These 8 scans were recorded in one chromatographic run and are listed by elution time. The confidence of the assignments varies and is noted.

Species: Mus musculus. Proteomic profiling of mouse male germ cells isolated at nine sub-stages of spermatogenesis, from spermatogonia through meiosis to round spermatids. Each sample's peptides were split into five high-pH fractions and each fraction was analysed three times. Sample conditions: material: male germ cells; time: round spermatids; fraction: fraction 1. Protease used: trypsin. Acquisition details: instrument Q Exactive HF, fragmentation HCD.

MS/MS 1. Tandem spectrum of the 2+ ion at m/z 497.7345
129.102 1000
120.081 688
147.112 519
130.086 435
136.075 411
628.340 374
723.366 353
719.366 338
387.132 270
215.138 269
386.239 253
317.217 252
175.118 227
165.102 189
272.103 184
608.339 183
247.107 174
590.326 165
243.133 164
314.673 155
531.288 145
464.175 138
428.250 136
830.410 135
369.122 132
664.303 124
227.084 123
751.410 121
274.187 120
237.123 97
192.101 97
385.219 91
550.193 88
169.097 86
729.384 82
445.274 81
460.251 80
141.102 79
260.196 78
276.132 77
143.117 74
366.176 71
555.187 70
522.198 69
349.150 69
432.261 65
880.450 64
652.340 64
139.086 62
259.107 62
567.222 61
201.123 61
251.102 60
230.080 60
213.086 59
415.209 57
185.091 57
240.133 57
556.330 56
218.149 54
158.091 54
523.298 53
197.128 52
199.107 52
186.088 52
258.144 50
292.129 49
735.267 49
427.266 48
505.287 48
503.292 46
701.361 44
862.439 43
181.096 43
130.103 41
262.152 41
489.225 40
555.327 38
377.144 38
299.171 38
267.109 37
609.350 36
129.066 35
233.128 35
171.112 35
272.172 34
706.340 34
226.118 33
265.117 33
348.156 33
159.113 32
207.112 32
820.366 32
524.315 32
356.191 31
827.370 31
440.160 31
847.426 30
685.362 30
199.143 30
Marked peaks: y1 +K (147.112) | y2 +I (260.196) | y3 +G (317.217) | y4 +Q (445.274) | y5 +Y (608.339) | y6 +D (723.366) | b2 +C[Pyro-carbamidomethyl]K (272.103) | b3 +D (387.132) | b4 +Y (550.193) | b6 +QG (735.267) | y1-18 (129.102) | y1-17 (130.086) | y4-18 (427.266) | y4-17 (428.250) | y6-17 (706.340) | b3-18 (369.122) | a4 (522.198) | precursor-17^2 (489.225) | int QGI (299.171) | int YQG (349.150) | int DYQG (464.175) | immonium Y (136.075) | y1-18 13C (130.103)
Peptide: C[Pyro-carbamidomethyl]KDYQGIK
Est. probability: 0.75
Not ruled out: none of these - 0.25

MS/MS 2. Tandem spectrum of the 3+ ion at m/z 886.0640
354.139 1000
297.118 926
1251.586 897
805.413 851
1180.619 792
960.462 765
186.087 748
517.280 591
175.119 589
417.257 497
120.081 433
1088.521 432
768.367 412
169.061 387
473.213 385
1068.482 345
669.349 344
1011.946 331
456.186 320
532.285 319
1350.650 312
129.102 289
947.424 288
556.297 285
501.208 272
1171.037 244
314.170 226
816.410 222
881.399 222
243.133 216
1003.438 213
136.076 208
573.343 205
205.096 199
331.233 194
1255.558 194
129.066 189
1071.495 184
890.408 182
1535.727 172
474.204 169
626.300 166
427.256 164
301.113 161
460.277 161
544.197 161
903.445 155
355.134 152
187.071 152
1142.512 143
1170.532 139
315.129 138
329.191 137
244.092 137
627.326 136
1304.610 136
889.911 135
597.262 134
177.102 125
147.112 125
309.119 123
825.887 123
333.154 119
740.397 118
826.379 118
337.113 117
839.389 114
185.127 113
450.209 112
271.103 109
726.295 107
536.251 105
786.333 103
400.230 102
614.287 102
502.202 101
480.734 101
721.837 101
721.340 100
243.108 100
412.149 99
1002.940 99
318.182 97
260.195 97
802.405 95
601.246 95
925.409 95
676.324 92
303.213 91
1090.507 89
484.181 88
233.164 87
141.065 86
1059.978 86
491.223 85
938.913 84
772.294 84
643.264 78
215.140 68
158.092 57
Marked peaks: y1 +R (175.119) | y2 +K (303.213) | y3 +N (417.257) | y4 +D (532.285) | y6 +FH (816.410) | y7 +S (903.445) | y8 +G (960.462) | y8^2 (480.734) | y9 +Q (1088.521) | y10 +Y (1251.586) | y10^2 (626.300) | y11 +V (1350.650) | y13 +GQ (1535.727) | y13^2 (768.367) | y14^2 +D (825.887) | y15^2 +Q (889.911) | y16^2 +D (947.424) | y17^2 +E (1011.946) | y18^2 +L (1068.482) | y20^2 +GF (1170.532) | b2 +EG (187.071) | b3 +Q (315.129) | y1-17 (158.092) | y3-17 (400.230) | y9-17 (1071.495) | y9-17^2 (536.251) | y15-17^2 (881.399) | y16-17^2 (938.913) | y17-18^2 (1002.940) | y17-17^2 (1003.438) | y18-17^2 (1059.978) | b2-18 (169.061) | b3-18 (297.118) | b4-18 (354.139) | b5-18 (501.208) | b6-18 (614.287) | int GF-28 (177.102) | int GQ (186.087) | int GF (205.096) | int LE-28 (215.140) | int GQG (243.108) | int LE (243.133) | int DQ (244.092) | int QDG (301.113) | int GFL (318.182) | int QGF (333.154) | immonium F (120.081) | immonium Y (136.076) | y15^2 13C (890.408) | y20^2 13C (1171.037)
Peptide: EGQGFLEDQDGQVYQGSFHDNKR with an M+2 precursor
Est. probability: 0.99
Not ruled out: none close
PTMs: none; Chemical formula: C113H164N34O41; Protein's organism: Mus musculus; Order not fixed by the main ion series: E1-G2, G4-F5, G11-Q12, F18-H19

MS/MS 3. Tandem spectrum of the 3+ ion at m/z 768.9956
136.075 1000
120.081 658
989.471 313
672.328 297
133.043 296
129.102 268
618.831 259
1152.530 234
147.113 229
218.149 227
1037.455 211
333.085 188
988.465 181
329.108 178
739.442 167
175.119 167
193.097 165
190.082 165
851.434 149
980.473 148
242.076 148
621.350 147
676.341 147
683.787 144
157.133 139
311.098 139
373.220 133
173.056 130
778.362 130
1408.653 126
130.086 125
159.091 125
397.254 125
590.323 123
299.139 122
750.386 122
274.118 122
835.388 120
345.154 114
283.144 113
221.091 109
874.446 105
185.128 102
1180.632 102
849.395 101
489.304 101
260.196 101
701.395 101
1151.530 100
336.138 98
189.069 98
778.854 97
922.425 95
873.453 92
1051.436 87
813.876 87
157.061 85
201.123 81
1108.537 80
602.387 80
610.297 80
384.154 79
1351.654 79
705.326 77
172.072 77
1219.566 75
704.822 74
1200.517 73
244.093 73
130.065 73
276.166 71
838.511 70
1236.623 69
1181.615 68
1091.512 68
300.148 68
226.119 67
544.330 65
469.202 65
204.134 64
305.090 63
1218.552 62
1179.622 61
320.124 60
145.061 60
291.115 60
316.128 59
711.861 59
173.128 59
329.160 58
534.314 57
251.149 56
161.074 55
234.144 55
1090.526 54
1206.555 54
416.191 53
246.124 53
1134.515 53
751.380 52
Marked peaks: y1 +K (147.113) | y2 +L (260.196) | y3 +H (397.254) | y4 +H (534.314) | y5 +S (621.350) | y6 +E (750.386) | y7 +T (851.434) | y8 +E (980.473) | y9 +Q (1108.537) | y12 +GDQ (1408.653) | y12^2 (704.822) | y13^2 +F (778.362) | y14^2 +A (813.876) | y15^2 +A (849.395) | b2 +DG (173.056) | b3 +C[Carbamidomethyl] (333.085) | y1-18 (129.102) | y1-17 (130.086) | y9-18 (1090.526) | y9-17 (1091.512) | y10-17 (1219.566) | a2 (145.061) | a3 (305.090) | int FGD (320.124) | int WAA (329.160) | int SWA (345.154) | int SWAA (416.191) | immonium F (120.081) | immonium C(cam) (133.043) | immonium W (159.091) | y12^2 13C (705.326)
Peptide: DGC[Carbamidomethyl]SWAAFGDQQETESHHLK with an M+2 precursor
Est. probability: 0.99
Not ruled out: none close
PTMs: carbamidomethylation on C3; Chemical formula: C97H139N29O35S; Protein's organism: Mus musculus; Order not fixed by the main ion series: D1-G2, S4-W5, G9-Q11

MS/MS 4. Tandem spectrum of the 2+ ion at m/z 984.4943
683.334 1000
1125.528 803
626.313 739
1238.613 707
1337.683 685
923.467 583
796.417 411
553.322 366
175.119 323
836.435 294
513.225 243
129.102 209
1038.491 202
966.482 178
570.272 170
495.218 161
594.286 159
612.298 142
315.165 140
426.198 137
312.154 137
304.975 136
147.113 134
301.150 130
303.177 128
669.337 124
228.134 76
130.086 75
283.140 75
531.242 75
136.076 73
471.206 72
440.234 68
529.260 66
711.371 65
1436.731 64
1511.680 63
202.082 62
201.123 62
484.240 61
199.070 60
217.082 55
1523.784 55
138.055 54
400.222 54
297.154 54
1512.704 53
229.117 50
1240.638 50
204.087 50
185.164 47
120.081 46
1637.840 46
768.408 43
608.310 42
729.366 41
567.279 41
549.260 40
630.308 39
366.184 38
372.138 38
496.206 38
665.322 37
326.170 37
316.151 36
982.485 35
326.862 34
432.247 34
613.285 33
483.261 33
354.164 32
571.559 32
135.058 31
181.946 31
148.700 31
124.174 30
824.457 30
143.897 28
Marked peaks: y1 +R (175.119) | y2 +Q (303.177) | y3 +H (440.234) | y4 +L (553.322) | y7 +PAD (836.435) | y8 +S (923.467) | y9 +D (1038.491) | y10 +S (1125.528) | y11 +I (1238.613) | y12 +V (1337.683) | y12^2 (669.337) | y13 +V (1436.731) | y14 +S (1523.784) | y15 +N (1637.840) | b2 +ES (217.082) | b5 +INS (531.242) | b6 +V (630.308) | b7 +V (729.366) | b2-18 (199.070) | b3-18 (312.154) | b4-18 (426.198) | b5-18 (513.225) | b6-18 (612.298) | b6-17 (613.285) | b7-18 (711.371) | b8-18 (824.457) | int SI (201.123) | int NS (202.082) | int IN (228.134) | int DL (229.117) | int NSV-18 (283.140) | int SIN-18 (297.154) | int NSV (301.150) | int SIN (315.165) | int ISD (316.151)
Peptide: ESINSVVISDSPADLHQR with an M+1 precursor
Est. probability: 0.99
Not ruled out: none close
PTMs: none; Chemical formula: C82H135N25O31; Protein's organism: Mus musculus; Order not fixed by the main ion series: E1-S2, P12-D14

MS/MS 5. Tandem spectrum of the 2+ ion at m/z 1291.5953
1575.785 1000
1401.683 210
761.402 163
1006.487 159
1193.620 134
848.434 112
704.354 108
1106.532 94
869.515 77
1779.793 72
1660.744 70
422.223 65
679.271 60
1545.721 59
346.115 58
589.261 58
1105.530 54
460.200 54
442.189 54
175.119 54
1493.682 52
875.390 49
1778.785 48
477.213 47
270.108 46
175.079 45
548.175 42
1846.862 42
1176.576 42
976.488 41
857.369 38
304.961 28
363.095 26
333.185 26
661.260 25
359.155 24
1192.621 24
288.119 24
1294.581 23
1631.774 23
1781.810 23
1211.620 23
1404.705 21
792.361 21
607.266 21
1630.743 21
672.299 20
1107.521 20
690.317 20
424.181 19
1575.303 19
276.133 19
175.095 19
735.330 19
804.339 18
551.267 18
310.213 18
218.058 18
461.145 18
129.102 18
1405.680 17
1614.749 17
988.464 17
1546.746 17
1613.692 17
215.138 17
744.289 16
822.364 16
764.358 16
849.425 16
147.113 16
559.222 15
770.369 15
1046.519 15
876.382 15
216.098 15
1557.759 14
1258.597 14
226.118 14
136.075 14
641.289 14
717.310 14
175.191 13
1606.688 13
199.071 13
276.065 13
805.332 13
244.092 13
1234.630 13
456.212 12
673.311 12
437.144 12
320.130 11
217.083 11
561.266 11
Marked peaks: y1 +K (147.113) | y4 +STS (422.223) | y5 +E (551.267) | y7 +PL (761.402) | y8 +S (848.434) | y9 +Q (976.488) | y10 +E (1105.530) | y11 +A (1176.576) | y13 +PQ (1401.683) | y15 +GS (1545.721) | y16 +D (1660.744) | y18 +SV (1846.862) | b2 +DT (217.083) | b3 +A (288.119) | b4 +A (359.155) | b5 +T (460.200) | b6 +F (607.266) | b7 +Q (735.330) | b8 +S (822.364) | y1-18 (129.102) | y15-18^2 (764.358) | b2-18 (199.071) | b3-18 (270.108) | b5-18 (442.189) | b6-18 (589.261) | b7-18 (717.310) | b8-18 (804.339) | b8-17 (805.332) | int PQAEQS (641.289) | y10 13C (1106.532)
Peptide: DTAATFQSVDGSPQAEQSPLESTSK with an M+1 precursor
Est. probability: 0.99
Not ruled out: none close
PTMs: none; Chemical formula: C107H169N29O45; Protein's organism: Mus musculus; Order not fixed by the main ion series: D1-T2, G11-S12, P13-Q14, P19-L20, S22-S24

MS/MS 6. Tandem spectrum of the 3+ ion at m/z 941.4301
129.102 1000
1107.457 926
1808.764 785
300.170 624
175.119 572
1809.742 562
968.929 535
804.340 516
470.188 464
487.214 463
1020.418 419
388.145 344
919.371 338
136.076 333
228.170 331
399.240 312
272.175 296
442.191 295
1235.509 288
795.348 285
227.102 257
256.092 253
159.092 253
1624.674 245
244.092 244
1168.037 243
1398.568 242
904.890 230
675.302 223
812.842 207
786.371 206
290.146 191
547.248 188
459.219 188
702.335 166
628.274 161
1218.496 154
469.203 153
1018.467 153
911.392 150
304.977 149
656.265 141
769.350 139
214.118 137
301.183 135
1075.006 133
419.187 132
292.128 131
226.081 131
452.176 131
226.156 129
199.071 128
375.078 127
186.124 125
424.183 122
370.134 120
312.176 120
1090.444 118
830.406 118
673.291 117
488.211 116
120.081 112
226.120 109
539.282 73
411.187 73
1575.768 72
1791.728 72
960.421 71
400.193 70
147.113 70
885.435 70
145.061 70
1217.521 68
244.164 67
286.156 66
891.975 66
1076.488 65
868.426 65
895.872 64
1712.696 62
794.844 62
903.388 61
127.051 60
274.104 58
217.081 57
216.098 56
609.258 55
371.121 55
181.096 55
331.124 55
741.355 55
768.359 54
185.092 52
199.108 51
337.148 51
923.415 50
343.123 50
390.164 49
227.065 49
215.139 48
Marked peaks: y1 +R (175.119) | y2 +D (290.146) | y3 +E (419.187) | y4 +Q (547.248) | y5 +Q (675.302) | y6 +E (804.340) | y7 +D (919.371) | y8 +T (1020.418) | y9 +S (1107.457) | y10 +Q (1235.509) | y11 +Y (1398.568) | y13 +PE (1624.674) | y13^2 (812.842) | y15 +PS (1808.764) | y15^2 (904.890) | y16^2 +K (968.929) | y17^2 +V (1018.467) | y18^2 +L (1075.006) | y19^2 +W (1168.037) | b2 +GS (145.061) | b3 +E (274.104) | b4 +N (388.145) | b5 +V (487.214) | b6 +W (673.291) | b7 +L (786.371) | b8 +V (885.435) | y9-17 (1090.444) | y10-18 (1217.521) | y10-17 (1218.496) | y10-18^2 (609.258) | y15-17 (1791.728) | y15-18^2 (895.872) | y16-17^2 (960.421) | b2-18 (127.051) | b3-18 (256.092) | b4-18 (370.134) | b4-17 (371.121) | b5-18 (469.203) | b5-17 (470.188) | b6-17 (656.265) | b7-18 (768.359) | b7-17 (769.350) | b8-17 (868.426) | a5 (459.219) | int PS (185.092) | int NV-28 (186.124) | int SE-18 (199.071) | int PE-28 (199.108) | int NV (214.118) | int QS (216.098) | int SE (217.081) | int EN-18 (226.081) | int KP (226.156) | int PE (227.102) | int VK (228.170) | int EN (244.092) | int WL-28 (272.175) | int VW (286.156) | int YQ (292.128) | int WL (300.170) | int SEN (331.124) | int PEY (390.164) | int VWL (399.240) | int PSPE (411.187) | immonium Y (136.076) | immonium W (159.092)
Peptide: GSENVWLVKPSPEYQSTDEQQEDR with an M+1 precursor
Est. probability: 0.99
Not ruled out: none close
PTMs: none; Chemical formula: C120H181N33O46; Protein's organism: Mus musculus; Order not fixed by the main ion series: G1-S2, P10-S11, P12-E13

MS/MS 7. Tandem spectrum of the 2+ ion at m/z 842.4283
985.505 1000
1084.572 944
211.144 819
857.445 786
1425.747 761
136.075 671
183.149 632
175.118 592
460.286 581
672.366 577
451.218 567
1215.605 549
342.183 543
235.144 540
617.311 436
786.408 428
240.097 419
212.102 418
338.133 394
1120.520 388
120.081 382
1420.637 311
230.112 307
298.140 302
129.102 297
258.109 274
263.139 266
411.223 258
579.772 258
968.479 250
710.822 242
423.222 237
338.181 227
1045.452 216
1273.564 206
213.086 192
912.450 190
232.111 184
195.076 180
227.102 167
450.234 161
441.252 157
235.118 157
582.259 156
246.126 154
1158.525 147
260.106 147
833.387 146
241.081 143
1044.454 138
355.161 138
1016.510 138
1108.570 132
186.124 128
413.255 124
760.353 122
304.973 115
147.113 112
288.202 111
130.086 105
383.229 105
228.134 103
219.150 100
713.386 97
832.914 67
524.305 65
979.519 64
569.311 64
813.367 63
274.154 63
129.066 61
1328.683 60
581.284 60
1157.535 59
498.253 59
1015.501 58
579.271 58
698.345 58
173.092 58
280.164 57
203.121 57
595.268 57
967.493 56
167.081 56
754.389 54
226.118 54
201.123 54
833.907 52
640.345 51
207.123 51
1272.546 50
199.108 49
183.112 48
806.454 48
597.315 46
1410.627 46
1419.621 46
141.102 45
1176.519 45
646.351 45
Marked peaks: y1 +R (175.118) | y2 +L (288.202) | y4 +AT (460.286) | y6 +PD (672.366) | y7 +N (786.408) | y8 +A (857.445) | y9 +Q (985.505) | y10 +V (1084.572) | y11 +M (1215.605) | y13 +PL (1425.747) | b2 +QE (258.109) | b3 +P (355.161) | y9-18 (967.493) | y9-17 (968.479) | b2-18 (240.097) | b2-17 (241.081) | b3-17 (338.133) | b4-18 (450.234) | b4-17 (451.218) | b5-17 (582.259) | a2 (230.112) | int AT (173.092) | int PL-28 (183.149) | int EP-28 (199.108) | int PL (211.144) | int NP (212.102) | int PD (213.086) | int EP (227.102) | int VQ (228.134) | int PLM (342.183) | int PLMV (441.252) | int PDATL (498.253) | int PLMVQ (569.311) | int PLMVQA (640.345)
Peptide: QEPLMVQANPDATLR with an M+1 precursor
Est. probability: 0.99
Not ruled out: none close
PTMs: none; Chemical formula: C71H119N21O24S; Protein's organism: Mus musculus; Order not fixed by the main ion series: Q1-E2, P10-D11, A12-T13

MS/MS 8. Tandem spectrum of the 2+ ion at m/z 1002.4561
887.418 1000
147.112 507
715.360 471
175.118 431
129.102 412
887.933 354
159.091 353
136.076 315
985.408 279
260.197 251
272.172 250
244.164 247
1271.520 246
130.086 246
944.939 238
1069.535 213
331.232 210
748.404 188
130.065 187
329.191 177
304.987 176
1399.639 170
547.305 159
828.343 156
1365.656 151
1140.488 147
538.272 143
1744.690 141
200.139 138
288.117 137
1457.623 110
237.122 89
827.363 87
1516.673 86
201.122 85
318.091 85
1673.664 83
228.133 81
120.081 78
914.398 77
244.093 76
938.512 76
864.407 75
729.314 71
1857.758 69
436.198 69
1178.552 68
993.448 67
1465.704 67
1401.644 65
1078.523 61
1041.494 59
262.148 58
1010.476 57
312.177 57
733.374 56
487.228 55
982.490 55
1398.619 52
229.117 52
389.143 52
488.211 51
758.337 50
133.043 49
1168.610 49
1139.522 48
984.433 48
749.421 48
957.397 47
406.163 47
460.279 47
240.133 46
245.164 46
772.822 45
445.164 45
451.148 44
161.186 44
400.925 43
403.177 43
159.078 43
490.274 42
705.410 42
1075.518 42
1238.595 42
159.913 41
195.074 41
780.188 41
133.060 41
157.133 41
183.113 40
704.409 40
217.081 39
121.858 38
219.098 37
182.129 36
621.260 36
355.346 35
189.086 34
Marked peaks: y1 +K (147.112) | y2 +I (260.197) | y3 +A (331.232) | y4 +E (460.279) | y5 +S (547.305) | y6 +W (733.374) | y16^2 (887.418) | y17^2 +N[Deamidated] (944.939) | b4 (488.211) | b8 (827.363) | b9 +S (914.398) | b11 +PE (1140.488) | b12 +M (1271.520) | b13 +W (1457.623) | b13^2 (729.314) | b14^2 +S (772.822) | b15 +E (1673.664) | b16 +A (1744.690) | y1-18 (129.102) | y1-17 (130.086) | y13-18 (1401.644) | b15-18^2 (828.343) | precursor-18^2 (993.448) | int SEA (288.117) | immonium W (159.091)
Peptide: DN[Deamidated]TRPGANSPEMWSEAIK
Est. probability: 0.85
Not ruled out: DNTRPGAN[Deamidated]SPEMWSEAIK - 0.10
PTMs: deamidation on N2; Chemical formula: C84H130N24O31S; Protein's organism: Mus musculus; Order not fixed by the main ion series: T3-R4, P5-N8, P10-E11